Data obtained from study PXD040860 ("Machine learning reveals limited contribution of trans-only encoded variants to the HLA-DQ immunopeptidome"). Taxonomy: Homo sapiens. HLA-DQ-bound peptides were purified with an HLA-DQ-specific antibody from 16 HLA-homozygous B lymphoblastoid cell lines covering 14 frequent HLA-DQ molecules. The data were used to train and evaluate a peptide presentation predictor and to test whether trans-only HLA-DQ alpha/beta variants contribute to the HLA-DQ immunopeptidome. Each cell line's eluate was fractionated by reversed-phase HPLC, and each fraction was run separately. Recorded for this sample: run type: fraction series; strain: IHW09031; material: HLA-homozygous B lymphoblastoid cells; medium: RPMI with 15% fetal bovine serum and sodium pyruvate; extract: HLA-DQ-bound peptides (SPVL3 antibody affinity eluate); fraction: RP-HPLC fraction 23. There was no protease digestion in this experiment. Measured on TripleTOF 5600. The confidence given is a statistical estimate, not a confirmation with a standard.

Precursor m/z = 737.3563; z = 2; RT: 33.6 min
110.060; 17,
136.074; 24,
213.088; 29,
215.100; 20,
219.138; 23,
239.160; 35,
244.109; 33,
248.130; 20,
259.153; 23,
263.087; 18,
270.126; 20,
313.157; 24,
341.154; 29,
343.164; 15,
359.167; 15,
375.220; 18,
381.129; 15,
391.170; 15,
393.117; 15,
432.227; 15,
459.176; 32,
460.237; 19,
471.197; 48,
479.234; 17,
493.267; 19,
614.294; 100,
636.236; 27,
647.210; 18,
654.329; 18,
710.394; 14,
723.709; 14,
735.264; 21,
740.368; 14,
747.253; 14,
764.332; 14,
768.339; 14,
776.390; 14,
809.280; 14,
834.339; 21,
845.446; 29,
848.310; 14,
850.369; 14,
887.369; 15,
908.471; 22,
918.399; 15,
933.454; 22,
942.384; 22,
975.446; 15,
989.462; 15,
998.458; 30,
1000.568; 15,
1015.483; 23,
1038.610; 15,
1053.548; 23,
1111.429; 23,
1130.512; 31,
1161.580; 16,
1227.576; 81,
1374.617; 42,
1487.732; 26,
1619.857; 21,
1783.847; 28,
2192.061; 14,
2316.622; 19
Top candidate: VFPDQFIHLGGDE
ID confidence: confident, 99%
Elemental formula: C68H96N16O21; Matched intensity: 24%; Backbone bonds with an ion: 6 of 12; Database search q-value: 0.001; Protein match: Beta-hexosaminidase subunit beta (HEXB, P07686); Organism: Homo sapiens; Measured neutral mass: 1472.698 Da
Peak assignments: y11++ (614.294), y11 (1227.576), y12 (1374.617), y10 (1130.512), y9-NH3 (998.458), y9 (1015.483), y2 (263.087), int(LGGD) (343.164), y7 (740.368)